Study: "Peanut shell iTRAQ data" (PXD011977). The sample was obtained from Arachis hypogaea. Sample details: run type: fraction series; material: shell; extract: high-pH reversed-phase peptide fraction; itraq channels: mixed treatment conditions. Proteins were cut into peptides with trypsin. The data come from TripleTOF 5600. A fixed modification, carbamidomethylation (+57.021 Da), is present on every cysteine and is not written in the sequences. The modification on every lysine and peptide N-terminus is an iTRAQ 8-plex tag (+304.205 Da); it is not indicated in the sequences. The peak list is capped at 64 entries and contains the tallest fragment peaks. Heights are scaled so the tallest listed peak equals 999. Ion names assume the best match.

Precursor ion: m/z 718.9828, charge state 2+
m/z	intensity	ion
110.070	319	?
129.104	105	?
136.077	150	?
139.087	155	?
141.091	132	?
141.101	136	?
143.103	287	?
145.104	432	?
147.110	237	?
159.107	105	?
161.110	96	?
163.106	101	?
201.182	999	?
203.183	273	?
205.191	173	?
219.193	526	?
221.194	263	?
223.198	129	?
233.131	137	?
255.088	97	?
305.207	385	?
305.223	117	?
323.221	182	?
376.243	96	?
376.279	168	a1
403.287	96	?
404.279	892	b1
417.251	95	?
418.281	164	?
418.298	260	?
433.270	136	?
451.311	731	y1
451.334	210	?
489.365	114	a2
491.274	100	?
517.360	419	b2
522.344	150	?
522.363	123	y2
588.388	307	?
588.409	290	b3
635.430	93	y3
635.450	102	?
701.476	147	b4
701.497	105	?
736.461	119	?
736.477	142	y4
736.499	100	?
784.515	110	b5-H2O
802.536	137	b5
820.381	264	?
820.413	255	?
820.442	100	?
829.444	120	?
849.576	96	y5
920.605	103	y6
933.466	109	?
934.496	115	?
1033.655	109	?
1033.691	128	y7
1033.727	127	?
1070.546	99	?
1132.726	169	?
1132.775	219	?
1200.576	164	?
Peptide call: VLALTLAK
Confidence: secure, 99%
Alternative assignments: none
Elemental formula: C53[13C]14H121N15[15N]2O16
Calculated mass: 1435.9588 Da
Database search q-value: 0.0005
Order taken from the database: none